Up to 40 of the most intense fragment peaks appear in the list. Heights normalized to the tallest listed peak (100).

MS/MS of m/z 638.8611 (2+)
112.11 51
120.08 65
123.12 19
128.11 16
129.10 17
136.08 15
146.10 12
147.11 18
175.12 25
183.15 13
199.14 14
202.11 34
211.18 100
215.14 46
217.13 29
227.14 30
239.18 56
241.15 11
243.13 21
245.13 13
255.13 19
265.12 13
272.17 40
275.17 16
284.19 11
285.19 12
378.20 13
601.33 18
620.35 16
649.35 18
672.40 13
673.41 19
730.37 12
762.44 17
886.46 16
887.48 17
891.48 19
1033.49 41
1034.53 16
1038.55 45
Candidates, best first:
1. (+26.02)-VLFELTGLSGSK: moderate
Labelled peaks:
ion	m/z
immonium F	120.08
y1-H2O	129.10
y1	147.11
a2	211.18
b2	239.18
y4	378.20
y7	649.35
y8	762.44
y9	891.48
y10	1038.55

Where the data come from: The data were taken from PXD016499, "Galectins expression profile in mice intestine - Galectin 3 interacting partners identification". The sample was taken from Mus musculus. Sample details: strain: C57BL/6; material: jejunum enterocytes. Digested with trypsin. Dissociation method: HCD.